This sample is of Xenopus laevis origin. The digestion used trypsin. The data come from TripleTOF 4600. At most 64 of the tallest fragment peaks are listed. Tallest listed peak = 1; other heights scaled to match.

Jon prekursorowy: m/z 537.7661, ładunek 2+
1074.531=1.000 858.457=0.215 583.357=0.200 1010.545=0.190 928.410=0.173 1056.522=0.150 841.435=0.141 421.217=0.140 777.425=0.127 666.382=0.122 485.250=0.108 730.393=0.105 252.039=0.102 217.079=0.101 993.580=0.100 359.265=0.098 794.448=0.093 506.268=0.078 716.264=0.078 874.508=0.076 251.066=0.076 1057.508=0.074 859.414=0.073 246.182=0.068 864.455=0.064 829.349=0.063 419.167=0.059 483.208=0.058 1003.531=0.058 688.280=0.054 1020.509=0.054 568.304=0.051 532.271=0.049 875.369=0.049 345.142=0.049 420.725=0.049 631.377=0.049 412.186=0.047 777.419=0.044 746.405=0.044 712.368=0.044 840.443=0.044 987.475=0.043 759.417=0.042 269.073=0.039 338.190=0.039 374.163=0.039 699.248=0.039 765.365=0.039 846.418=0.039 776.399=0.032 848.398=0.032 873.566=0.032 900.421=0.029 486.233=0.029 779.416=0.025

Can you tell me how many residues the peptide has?
9 residues in total.

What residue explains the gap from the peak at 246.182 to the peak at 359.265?
They sit 113.083 apart, and that matches leucine or isoleucine (L/I) (residue mass 113.084).

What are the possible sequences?
SEQM[+15.9949]SHLVK
Conf.: 99%

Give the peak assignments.
- b2, 217.08
- y2, 246.18
- b3, 345.14
- y3, 359.27
- y7-18^2+, 420.73
- y7-17^2+, 421.22
- y8-18^2+, 485.25
- y5, 583.36
- b6-17, 699.25
- y6-18, 712.37
- b6, 716.26
- y6, 730.39
- y7-64, 794.45
- b7, 829.35
- y7-18, 840.44
- y7-17, 841.44
- y7, 858.46
- a8, 900.42
- b8, 928.41
- y8, 987.48